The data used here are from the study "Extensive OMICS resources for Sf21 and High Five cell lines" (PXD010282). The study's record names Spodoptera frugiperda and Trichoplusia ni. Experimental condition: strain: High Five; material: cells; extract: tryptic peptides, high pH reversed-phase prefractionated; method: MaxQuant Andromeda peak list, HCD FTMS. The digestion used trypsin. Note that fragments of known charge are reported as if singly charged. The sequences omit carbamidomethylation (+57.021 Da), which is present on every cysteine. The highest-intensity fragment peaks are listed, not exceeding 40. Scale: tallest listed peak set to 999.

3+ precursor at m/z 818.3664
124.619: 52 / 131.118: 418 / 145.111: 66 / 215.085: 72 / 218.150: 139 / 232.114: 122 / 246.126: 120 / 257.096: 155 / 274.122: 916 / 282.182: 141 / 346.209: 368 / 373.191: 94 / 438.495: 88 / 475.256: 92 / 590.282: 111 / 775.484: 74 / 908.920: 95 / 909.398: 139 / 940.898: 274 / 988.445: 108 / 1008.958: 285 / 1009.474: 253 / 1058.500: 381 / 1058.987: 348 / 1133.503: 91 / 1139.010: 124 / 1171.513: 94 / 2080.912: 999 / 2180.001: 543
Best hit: LCVSLCM(ox)ANRDENQGVDEGAAK - good
Modified residues: oxidation on M7
Elemental formula: C96H161N31O38S3
Monoisotopic mass: 2452.0781 Da
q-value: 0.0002
Precursor neutral mass: 2452.077 Da
Ions assigned: 218.15 y2 | 246.13 a2 | 274.12 b2 | 346.21 y4 | 373.19 b3 | 475.26 y5 | 590.28 y6 | 940.90 y17 2+ | 988.45 y18-H2O 2+ | 2080.91 y19 | 2180.00 y20